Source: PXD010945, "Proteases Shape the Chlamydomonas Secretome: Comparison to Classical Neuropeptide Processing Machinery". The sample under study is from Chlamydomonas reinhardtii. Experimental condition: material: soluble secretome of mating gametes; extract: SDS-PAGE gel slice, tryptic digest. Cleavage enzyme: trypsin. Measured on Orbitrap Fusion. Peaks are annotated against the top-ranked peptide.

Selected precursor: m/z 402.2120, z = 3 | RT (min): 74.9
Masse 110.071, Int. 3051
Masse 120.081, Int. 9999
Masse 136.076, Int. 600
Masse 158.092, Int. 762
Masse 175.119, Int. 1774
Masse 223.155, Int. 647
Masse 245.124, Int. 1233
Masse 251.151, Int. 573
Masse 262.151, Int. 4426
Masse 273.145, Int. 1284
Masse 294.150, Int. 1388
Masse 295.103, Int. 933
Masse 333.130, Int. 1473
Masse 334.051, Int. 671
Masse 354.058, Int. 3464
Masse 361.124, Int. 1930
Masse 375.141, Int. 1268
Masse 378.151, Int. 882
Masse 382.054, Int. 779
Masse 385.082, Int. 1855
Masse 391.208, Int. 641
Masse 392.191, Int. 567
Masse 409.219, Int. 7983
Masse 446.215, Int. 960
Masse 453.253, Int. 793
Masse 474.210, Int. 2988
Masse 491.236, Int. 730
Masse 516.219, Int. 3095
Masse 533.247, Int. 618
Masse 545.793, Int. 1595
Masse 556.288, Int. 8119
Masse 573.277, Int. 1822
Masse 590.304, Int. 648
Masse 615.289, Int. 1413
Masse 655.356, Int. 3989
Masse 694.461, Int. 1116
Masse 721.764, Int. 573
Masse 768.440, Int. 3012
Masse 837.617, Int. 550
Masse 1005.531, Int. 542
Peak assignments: 110.071 immonium H; 120.081 immonium F; 158.092 y(1)-NH3; 175.119 y(1); 223.155 internal HL-CO; 245.124 y(2)-NH3; 251.151 internal HL; 262.151 y(2); 391.208 y(3)-H2O; 392.191 y(3)-NH3; 409.219 y(3); 453.253 y(7)(2+); 533.247 b(6)-NH3; 545.793 y(10)(2+); 556.288 y(4); 655.356 y(5); 768.440 y(6)
Peptide candidates:
  NGGAHLVFFSR (99%)
PTMs: none
Elemental formula: C55H81N17O14
Monoisotopic mass: 1203.6149 Da
Error: -0.6 ppm
Matched intensity: 62%
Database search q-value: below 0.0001
Stretches of unproven order: G2-A4